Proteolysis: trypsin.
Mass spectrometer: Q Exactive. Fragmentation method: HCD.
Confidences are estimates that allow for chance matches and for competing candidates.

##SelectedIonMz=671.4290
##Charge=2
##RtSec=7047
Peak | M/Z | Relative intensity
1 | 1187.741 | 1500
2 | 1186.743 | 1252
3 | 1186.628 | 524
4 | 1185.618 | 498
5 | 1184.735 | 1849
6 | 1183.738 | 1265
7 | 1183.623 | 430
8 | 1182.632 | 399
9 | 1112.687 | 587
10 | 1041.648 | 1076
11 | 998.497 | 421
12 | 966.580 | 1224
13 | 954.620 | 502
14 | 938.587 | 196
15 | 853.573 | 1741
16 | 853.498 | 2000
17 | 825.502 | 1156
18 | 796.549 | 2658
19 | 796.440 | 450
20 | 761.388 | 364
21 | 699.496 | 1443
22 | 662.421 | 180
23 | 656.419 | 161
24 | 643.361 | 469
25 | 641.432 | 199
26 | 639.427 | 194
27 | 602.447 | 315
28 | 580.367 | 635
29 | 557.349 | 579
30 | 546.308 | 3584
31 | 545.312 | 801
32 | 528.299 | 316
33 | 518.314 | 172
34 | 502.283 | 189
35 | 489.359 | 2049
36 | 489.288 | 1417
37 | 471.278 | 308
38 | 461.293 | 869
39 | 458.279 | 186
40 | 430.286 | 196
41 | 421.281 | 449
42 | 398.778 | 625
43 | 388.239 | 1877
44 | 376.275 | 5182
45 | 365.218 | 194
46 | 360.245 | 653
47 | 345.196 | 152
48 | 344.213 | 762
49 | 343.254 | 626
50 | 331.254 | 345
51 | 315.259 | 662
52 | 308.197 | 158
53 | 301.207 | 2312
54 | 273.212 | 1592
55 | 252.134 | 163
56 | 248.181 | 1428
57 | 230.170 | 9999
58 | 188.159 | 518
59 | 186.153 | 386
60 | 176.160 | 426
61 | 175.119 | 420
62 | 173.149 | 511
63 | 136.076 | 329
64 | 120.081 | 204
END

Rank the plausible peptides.
(+229.16)-ASTGPPLIK(+229.16), confident

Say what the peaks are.
  376.28 y1
  489.36 y2
  602.45 y3
  699.50 y4
  796.55 y5
  398.78 y5 2+
  853.57 y6
  954.62 y7
  1041.65 y8
  301.21 b1
  388.24 b2
  489.29 b3
  546.31 b4
  643.36 b5
  853.50 b7
  966.58 b8
  471.28 b3-H2O
  528.30 b4-H2O
  273.21 a1
  360.25 a2
  461.29 a3
  518.31 a4
  825.50 a7
  938.59 a8
  662.42 p-H2O 2+
  252.13 internal-GPP
  308.20 internal-PPL
  365.22 internal-GPPL
  421.28 internal-PPLI
  230.17 intact tag
Probably co-isolated: (+229.16)-ISDSEGFK(+229.16) (2+), giving b2 430.29, b3 545.31, y3 580.37, b5 761.39, y5 796.44, y7 998.50